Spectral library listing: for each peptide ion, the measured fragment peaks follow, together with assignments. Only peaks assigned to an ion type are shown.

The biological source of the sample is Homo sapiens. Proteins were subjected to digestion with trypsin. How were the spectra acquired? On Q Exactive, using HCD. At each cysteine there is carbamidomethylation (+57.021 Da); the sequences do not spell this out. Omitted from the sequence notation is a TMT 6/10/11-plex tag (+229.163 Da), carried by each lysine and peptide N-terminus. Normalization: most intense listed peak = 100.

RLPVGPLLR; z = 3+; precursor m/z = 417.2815
#1 155.081	10% int. GP
#2 158.092	10% y1-NH3
#3 169.134	52% int. PV-CO
#4 175.119	59% y1
#5 193.639	36% b1(2+)
#6 197.129	13% int. PV
#7 230.170	52% whole tag
#8 249.673	12% y4(2+)
#9 268.165	14% int. GPL
#10 288.203	14% y2
#11 298.708	10% b3(2+)
#12 376.753	40% b5(2+)
#13 401.287	17% y3
#14 425.279	35% b6(2+)
#15 481.821	29% b7(2+)
#16 482.328	100% b2-NH3
#17 498.339	26% y4
#18 538.337	8% y5-NH3
#19 555.361	68% y5
#20 654.429	16% y6
#21 735.469	10% b5-NH3
#22 751.484	24% y7
Confidence: high

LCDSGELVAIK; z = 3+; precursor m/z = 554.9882
#1 187.071	8% int. GE
#2 230.170	72% whole tag
#3 272.192	7% y3-NH3(2+)
#4 315.259	5% a1
#5 343.254	12% b1
#6 376.275	81% y1
#7 489.359	44% y2
#8 549.309	22% precursor-NH3(3+)
#9 560.396	66% y3
#10 618.312	21% b3
#11 659.465	13% y4
#12 705.345	11% b4
#13 762.365	29% b5
#14 863.412	27% a6
#15 891.407	100% b6
#16 976.498	8% a7
#17 1004.489	23% b7
Confidence: high

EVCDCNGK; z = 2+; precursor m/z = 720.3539
#1 230.170	100% whole tag
#2 331.218	30% a1
#3 359.213	67% b1
#4 376.275	17% y1
#5 430.285	16% a2
#6 433.297	24% y2
#7 458.280	26% b2
#8 530.312	4% y3-NH3
#9 547.341	14% y3
#10 590.319	5% a3
#11 618.312	12% b3
#12 707.371	41% y4
#13 711.844	5% precursor-NH3(2+)
#14 733.338	43% b4
#15 805.370	4% y5-NH3
#16 822.402	17% y5
#17 865.376	10% a5
#18 893.369	4% b5
#19 965.404	4% y6-NH3
#20 979.418	4% a6
#21 982.425	18% y6
#22 1007.414	5% b6
#23 1064.443	5% b7
#24 1081.493	16% y7
Confidence: high

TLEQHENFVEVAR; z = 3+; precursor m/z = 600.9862
#1 120.081	14% immonium F
#2 158.092	10% y1-NH3
#3 175.119	37% y1
#4 229.118	7% int. VE
#5 229.130	10% y2-NH3
#6 230.170	38% whole tag
#7 246.156	7% y2
#8 249.098	11% int. HE-H2O
#9 262.118	7% int. NF
#10 267.108	8% int. HE
#11 331.217	24% b1
#12 345.224	20% y3
#13 419.734	17% b5(2+)
#14 444.301	30% b2
#15 474.267	18% y4
#16 484.256	19% b6(2+)
#17 541.277	22% b7(2+)
#18 545.350	17% a3
#19 573.343	100% b3
#20 614.811	9% b8(2+)
#21 673.408	27% a4
#22 701.403	97% b4
#23 720.405	22% y6
#24 817.420	11% y7-NH3
#25 834.446	48% y7
#26 945.481	14% y8-H2O
#27 946.471	7% y8-NH3
#28 963.487	33% y8
#29 1100.549	7% y9
Confidence: high

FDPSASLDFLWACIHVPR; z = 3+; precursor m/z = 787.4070
#1 120.081	55% immonium F
#2 159.092	56% immonium W
#3 175.119	30% y1
#4 230.171	31% whole tag
#5 272.172	45% y2
#6 316.151	14% int. SLD
#7 371.241	18% y3
#8 411.182	14% int. CIH
#9 482.220	13% int. ACIH
#10 492.267	100% b2
#11 508.300	23% y4
#12 621.386	12% y5
#13 658.341	17% b4-H2O
#14 676.351	26% b4
#15 747.389	40% b5
#16 781.416	28% y6
#17 816.411	30% b6-H2O
#18 834.422	29% b6
#19 852.452	52% y7
#20 1038.532	59% y8
#21 1062.533	83% b8
#22 1151.614	12% y9
#23 1209.601	22% b9
#24 1322.685	11% b10
Confidence: high

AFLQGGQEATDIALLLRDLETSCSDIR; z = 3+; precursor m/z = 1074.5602
#1 175.119	22% y1
#2 230.171	26% whole tag
#3 271.177	7% y2-NH3
#4 273.213	12% a1
#5 288.203	100% y2
#6 301.208	26% b1
#7 420.281	8% a2
#8 448.277	28% b2
#9 533.365	6% a3
#10 561.361	20% b3
#11 661.425	4% a4
#12 689.420	16% b4
#13 746.439	6% b5
#14 803.464	5% b6
#15 838.375	6% y7
#16 931.525	7% b7
#17 938.005	14% y16(2+)
#18 1060.563	7% b8
#19 1068.889	5% precursor-NH3(3+)
#20 1080.501	8% y9
#21 1131.601	4% b9
#22 1195.518	5% y10
#23 1267.128	4% y23(2+)
#24 1267.625	7% y23(2+) 13C
#25 1347.673	12% b11
#26 1467.744	5% b25(2+)
#27 1468.243	17% b25(2+) 13C
Confidence: high